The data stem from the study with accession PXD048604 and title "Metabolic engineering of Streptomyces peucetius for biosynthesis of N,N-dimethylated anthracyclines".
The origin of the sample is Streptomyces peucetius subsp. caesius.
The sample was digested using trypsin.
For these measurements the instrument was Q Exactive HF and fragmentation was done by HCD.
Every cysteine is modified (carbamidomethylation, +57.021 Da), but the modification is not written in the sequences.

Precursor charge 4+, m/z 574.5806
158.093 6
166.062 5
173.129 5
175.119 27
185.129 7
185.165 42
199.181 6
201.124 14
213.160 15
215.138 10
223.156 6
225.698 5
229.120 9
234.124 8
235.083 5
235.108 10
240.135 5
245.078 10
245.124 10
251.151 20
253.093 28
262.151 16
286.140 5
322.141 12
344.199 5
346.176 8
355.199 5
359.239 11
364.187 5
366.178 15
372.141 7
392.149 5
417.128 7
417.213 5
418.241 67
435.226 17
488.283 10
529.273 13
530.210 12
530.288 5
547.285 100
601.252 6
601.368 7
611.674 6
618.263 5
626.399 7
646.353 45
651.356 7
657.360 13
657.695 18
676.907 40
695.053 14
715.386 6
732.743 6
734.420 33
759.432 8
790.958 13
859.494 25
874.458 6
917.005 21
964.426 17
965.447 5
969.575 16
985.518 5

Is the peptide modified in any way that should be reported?
None to report.

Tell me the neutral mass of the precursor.
2294.293 Da, found by subtracting 1.00728 from the m/z and multiplying the difference by 4.

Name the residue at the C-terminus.
Residue: arginine (R).

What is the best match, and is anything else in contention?
VLLHDHLDGGLRPGTIIELAR
ID confidence: 0.99
Next best: none

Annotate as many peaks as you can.
158.093 y1-NH3; 175.119 y1; 185.129 internal LA; 185.165 a2; 213.160 b2; 215.138 internal TI; 223.156 internal LH-CO; 229.120 internal LD; 251.151 internal LH; 253.093 internal HD; 286.140 internal LDG; 359.239 y3; 366.178 internal LHD; 488.283 y4; 529.273 b10 2+; 601.368 y5; 611.674 y17 3+; 646.353 b18 3+; 657.360 y18 3+; 657.695 y18 3+ isotope; 676.907 y13 2+; 695.053 y19 3+; 715.386 b6; 732.743 y20 3+; 734.420 y14 2+; 790.958 y15 2+; 859.494 y16 2+; 917.005 y17 2+; 969.575 y9; 985.518 y18 2+
Probably co-isolated: LSYALGDEDLVEGVSR/3 at m/z 574.96, with 201.124 b2; 262.151 y2; 364.187 b3; 418.241 y4; 435.226 b4; 547.285 y5; 759.432 y7; 964.426 b9